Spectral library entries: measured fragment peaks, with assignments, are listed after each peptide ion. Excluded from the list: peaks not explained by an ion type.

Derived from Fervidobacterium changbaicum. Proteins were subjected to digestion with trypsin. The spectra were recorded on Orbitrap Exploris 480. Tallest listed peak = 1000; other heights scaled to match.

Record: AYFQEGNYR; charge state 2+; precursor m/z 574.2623
120.081[832] <imm(F)>
136.075[1000] <imm(Y)>
175.119[473] <y_1>
207.113[841] <a_2>
235.108[406] <b_2>
276.134[138] <internal FQ>
338.183[58] <y_2>
374.671[99] <y_6-H2O 2+>
492.218[59] <b_4-H2O>
509.244[383] <y_4>
621.272[78] <b_5-H2O>
638.290[580] <y_5>
749.317[285] <y_6-NH3>
766.345[539] <y_6>
913.413[698] <y_7>
Est. probability: 99%